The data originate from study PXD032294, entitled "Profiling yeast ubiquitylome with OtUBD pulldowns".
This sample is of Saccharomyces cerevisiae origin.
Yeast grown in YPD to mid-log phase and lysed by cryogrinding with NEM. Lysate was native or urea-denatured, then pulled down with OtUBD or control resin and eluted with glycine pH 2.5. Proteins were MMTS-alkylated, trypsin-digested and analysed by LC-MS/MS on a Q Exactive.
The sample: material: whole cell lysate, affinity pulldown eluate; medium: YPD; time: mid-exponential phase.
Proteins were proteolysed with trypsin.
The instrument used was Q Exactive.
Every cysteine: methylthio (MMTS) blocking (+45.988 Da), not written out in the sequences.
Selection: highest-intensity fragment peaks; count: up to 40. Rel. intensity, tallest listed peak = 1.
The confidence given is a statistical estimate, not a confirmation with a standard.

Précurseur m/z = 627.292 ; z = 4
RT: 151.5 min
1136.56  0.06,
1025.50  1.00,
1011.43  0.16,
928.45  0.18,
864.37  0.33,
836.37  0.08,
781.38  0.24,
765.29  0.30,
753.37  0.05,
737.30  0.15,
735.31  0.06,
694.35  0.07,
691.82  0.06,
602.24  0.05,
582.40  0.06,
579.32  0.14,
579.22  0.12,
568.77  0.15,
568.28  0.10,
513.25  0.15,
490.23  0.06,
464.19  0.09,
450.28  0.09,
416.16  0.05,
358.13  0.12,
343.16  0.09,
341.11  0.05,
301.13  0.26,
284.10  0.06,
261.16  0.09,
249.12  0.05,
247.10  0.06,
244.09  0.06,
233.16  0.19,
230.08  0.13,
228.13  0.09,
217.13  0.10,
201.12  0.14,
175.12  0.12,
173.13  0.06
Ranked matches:
#1 YHYDWVFLNDQPFSDEFKR (near certain, 99%)
Theoretical neutral mass: 2505.1390 Da
Matched intensity: 87%
Bond coverage: 14 of 18
From protein: Probable mannosyltransferase KTR3 (KTR3, P38130)
Protein's organism: Saccharomyces cerevisiae
Annotated peaks:
* 175.12 = y1
* 450.28 = y3
* 579.32 = y4
* 694.35 = y5
* 781.38 = y6
* 928.45 = y7
* 1025.50 = y8
* 513.25 = y8++
* 691.82 = y11++
* 301.13 = b2
* 464.19 = b3
* 579.22 = b4
* 765.29 = b5
* 864.37 = b6
* 1011.43 = b7
* 217.13 = y3-NH3++
* 568.28 = y9-H2O++
* 568.77 = y9-NH3++
* 737.30 = a5
* 836.37 = a6
* 228.13 = int LN
* 230.08 = int ND
* 233.16 = int FL-CO
* 244.09 = int DQ
* 261.16 = int FL
* 343.16 = int LND
* 358.13 = int NDQ
* 416.16 = int HYD
* 490.23 = int FLND